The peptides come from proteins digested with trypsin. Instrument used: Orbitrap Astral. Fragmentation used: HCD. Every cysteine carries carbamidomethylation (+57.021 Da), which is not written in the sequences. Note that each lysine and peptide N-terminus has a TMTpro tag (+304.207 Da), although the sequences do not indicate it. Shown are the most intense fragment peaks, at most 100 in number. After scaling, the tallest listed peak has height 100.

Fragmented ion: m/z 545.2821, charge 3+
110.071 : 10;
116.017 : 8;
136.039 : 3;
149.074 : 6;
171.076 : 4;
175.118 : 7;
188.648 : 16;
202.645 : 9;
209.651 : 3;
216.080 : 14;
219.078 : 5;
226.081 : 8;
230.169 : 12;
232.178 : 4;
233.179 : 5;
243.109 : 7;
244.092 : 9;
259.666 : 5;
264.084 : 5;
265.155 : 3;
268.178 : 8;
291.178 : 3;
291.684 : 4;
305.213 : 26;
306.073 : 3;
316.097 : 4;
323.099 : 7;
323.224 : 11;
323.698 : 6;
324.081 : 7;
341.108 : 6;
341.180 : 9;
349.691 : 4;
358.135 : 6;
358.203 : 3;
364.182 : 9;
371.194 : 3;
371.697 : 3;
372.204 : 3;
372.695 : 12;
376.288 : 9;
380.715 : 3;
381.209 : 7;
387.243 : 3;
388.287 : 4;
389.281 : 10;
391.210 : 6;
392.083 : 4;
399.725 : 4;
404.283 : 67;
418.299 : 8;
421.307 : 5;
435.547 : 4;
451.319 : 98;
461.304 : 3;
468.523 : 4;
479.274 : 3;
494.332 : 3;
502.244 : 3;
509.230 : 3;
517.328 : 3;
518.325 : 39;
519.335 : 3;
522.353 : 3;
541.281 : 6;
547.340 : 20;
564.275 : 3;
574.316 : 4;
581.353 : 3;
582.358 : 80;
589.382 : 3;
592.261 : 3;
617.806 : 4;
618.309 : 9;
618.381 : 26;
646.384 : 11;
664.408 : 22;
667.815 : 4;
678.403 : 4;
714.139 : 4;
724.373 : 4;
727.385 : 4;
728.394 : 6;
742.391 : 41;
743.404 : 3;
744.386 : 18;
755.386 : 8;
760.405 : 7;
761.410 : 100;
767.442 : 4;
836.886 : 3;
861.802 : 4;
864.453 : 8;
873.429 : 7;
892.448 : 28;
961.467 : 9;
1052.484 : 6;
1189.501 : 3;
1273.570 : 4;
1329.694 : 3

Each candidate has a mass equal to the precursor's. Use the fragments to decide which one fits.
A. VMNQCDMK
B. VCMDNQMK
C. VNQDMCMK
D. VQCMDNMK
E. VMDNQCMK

(C)

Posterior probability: 99%
Fragment annotation: y1 +K (451.319) | y2 +M (582.358) | y2^2 (291.684) | y3 +C (742.391) | y3^2 (371.697) | y4 +M (873.429) | b1 +V (404.283) | b2 +N (518.325) | b3 +Q (646.384) | b4 +D (761.410) | b5 +M (892.448) | b6 +C (1052.484) | b4-18 (743.404) | b4-17 (744.386) | a1 (376.288) | a5 (864.453) | internal-NQ (243.109) | internal-QD (244.092) | internal-NQD (358.135) | intact tag (305.213)